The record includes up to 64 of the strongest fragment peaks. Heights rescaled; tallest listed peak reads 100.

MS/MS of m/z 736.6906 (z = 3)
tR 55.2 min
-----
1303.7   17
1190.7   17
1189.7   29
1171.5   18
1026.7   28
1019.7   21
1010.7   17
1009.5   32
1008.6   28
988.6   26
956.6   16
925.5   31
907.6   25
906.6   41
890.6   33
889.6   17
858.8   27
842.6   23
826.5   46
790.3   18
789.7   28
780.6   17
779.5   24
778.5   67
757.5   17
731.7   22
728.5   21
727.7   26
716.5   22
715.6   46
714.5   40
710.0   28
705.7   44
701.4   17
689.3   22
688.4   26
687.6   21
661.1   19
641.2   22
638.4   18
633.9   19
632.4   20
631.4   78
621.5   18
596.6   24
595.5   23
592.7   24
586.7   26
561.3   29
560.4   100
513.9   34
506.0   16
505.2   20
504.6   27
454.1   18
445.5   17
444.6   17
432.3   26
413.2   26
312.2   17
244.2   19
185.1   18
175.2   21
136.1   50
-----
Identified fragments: 175.2 -> y1 +R, 432.3 -> y4 +GLS, 560.4 -> y6 +GA, 631.4 -> y7 +A, 778.5 -> y8 +M(+15.99), 906.6 -> y9 +Q, 1019.7 -> y10 +L, 641.2 -> b5, 826.5 -> b7 +GQ, 925.5 -> b8 +V, 1026.7 -> b9 +T, 513.9 -> b9^2, 1189.7 -> b10 +Y, 595.5 -> b10^2, 789.7 -> b13^2 +LQM(+15.99), 1009.5 -> b9-17, 244.2 -> b2-18 or y2-18, 1008.6 -> b9-18 or b19-18^2, 136.1 -> imm(Y), 561.3 -> y6+i, 632.4 -> y7+i, 779.5 -> y8+i, 907.6 -> y9+i, 1190.7 -> b10+i
ID: C(+57.02)TELHGQVTYLQM(+15.99)AGAGLSR
Conf.: 0.99
Modifications: carbamidomethylation on C1 and oxidation on M13 | Formula: C92H150N28O31S2 | Theoretical neutral mass: 2207.0463 Da | Precursor error: +1.7 ppm | Share of listed intensity explained: 48% | Bonds covered: 11 of 19 | From protein: Uncharacterized protein (TGME49_244470, S8GFE9) | Species: Toxoplasma gondii | Observed mass: 2207.050 Da | Order taken from the database: C1-H5, G6-Q7, G15-A16, G17-S19

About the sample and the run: The sample material stems from Toxoplasma gondii. For digestion, trypsin was used. Recorded on Orbitrap Eclipse. Expect fragment mass errors of up to 0.5 m/z.